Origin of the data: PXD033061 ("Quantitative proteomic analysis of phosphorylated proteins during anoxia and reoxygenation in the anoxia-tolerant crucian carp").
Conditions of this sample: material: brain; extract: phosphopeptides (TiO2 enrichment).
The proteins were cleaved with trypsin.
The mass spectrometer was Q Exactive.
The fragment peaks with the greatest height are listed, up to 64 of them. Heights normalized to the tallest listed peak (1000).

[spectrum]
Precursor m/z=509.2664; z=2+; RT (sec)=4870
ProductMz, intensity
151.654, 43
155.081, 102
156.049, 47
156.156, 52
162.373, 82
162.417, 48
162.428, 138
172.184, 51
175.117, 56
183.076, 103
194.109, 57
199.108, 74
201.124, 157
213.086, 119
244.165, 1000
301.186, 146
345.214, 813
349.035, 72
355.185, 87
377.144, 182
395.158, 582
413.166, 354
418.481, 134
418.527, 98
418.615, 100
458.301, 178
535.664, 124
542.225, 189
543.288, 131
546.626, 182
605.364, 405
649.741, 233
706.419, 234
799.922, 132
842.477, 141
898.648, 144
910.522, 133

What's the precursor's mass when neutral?
With 1.00728 as the proton mass, (m/z − 1.00728) × 2 = 1016.518 Da.

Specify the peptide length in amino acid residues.
The peptide has 9 residues.

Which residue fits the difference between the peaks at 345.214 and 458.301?
The step is 113.087; leucine or isoleucine (L/I) has residue mass 113.084 and matches it.

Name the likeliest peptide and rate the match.
[Gln->pyro-Glu]-QAETFITPK
Match confidence: very high, 99%

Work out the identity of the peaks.
y(2) +PK = 244.165, y(3) +T = 345.214, y(4) +I = 458.301, y(5) +F = 605.364, y(6) +T = 706.419, b(2) +[Gln->pyro-Glu]-QA = 183.076, b(4) +ET = 413.166, b(4)-H2O = 395.158, b(5)-H2O = 542.225, a(2) = 155.081, TP internal = 199.108

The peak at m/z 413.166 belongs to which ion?
Ion b(4) is the peak at m/z 413.166: the first 4 residues (QAET), charge 1+.

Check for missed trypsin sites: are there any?
None.

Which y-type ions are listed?
y2, y3, y4, y5 and y6.